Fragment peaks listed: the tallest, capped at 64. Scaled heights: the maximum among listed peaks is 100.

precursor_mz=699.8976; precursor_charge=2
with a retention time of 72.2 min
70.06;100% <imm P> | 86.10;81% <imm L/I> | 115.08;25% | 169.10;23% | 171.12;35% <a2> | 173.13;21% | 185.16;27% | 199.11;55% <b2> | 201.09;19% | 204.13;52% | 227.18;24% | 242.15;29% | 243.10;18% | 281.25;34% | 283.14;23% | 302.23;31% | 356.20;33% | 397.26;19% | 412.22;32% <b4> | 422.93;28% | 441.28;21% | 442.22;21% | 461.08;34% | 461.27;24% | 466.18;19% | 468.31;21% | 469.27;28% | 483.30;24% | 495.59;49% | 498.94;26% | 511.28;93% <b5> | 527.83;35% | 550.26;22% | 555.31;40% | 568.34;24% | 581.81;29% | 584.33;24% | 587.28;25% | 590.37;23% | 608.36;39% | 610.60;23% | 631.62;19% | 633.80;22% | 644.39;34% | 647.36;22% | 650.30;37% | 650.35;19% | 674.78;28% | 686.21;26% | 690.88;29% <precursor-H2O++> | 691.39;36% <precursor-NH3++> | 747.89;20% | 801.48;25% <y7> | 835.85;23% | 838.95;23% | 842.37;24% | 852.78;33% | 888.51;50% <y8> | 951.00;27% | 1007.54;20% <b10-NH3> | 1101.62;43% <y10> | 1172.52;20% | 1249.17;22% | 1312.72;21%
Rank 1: PTVNVSVVDLTVR
Match probability: 0.45
Alternatives: none
Measured neutral mass: 1397.781 Da

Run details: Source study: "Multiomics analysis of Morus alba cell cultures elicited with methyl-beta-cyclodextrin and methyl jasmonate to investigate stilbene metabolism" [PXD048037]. Sample origin: Morus alba. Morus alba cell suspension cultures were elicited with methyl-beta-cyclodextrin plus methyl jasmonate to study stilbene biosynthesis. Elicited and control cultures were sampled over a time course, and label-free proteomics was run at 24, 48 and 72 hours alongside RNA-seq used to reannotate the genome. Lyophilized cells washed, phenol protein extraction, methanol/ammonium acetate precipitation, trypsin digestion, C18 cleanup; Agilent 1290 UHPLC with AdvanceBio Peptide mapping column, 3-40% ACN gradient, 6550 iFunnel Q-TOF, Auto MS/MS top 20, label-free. Sample conditions: material: suspension culture cells; extract: total protein, phenol extraction, tryptic digest; time: 72 h. Proteins were proteolysed with trypsin. Instrument: 6550 iFunnel Q-TOF LC/MS (fragmentation by CID).